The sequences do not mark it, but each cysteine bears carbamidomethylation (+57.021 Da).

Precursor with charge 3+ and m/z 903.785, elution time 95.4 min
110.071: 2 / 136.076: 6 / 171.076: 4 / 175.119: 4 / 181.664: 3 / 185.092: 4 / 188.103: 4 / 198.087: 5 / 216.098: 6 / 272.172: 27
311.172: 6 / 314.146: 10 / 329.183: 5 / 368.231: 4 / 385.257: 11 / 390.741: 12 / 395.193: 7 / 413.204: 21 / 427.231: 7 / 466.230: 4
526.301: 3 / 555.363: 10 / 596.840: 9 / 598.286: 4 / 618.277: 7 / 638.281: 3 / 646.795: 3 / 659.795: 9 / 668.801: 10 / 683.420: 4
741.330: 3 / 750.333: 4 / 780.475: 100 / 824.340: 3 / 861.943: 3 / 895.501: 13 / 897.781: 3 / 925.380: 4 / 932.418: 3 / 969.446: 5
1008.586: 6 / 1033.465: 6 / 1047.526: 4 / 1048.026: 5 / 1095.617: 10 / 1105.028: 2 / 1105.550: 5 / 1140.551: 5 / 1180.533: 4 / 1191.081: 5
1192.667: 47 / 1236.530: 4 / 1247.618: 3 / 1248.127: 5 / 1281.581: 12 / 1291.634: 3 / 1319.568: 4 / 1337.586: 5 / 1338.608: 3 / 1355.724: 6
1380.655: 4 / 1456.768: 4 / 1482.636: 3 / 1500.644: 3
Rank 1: QSLTADGWQHETYPSLDPQGLPLR
Posterior probability: 98%
PTMs: none | Matched intensity: 74% | Bonds covered: 17 of 23 | Protein match: Glycogen phosphorylase (glgP, P9WMW1) | Location: 165-188 | Protein's organism: Mycobacterium tuberculosis
Peak identities:
imm. H: 110.071
imm. Y: 136.076
y1: 175.119
int PS: 185.092
a2: 188.103
b2-H2O: 198.087
b2: 216.098
b3-H2O: 311.172
b3: 329.183
y3-NH3: 368.231
y3: 385.257
y7^2: 390.741
b4-NH3: 413.204
y5: 555.363
y11^2: 596.840
b6-H2O: 598.286
b11-H2O^2: 618.277
b12-H2O^2: 668.801
y6: 683.420
b13-H2O^2: 750.333
y7: 780.475
y15^2: 861.943
y8: 895.501
parent-H2O^3: 897.781
b9-H2O: 969.446
y9: 1008.586
y18^2: 1047.526
y18^2+i: 1048.026
y10: 1095.617
y19^2: 1105.028
y20^2: 1140.551
y21^2: 1191.081
y11: 1192.667
b11-NH3: 1236.530
y22^2: 1247.618
y22^2+i: 1248.127
b12-NH3: 1337.586
y12: 1355.724
y13: 1456.768
b13-NH3: 1500.644
Probable co-eluting peptide: NAQLVTFTAMDIDDPR (2+), giving y2 272.172, b3 314.146, b4 427.231, b5 526.301, y8 932.418, y9 1033.465, y10 1180.533, y11 1281.581, y12 1380.655

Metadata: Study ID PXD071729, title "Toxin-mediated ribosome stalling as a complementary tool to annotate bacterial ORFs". The biological material was derived from Mycobacterium tuberculosis H37Rv. Protease: trypsin. The spectra were recorded on Orbitrap Eclipse.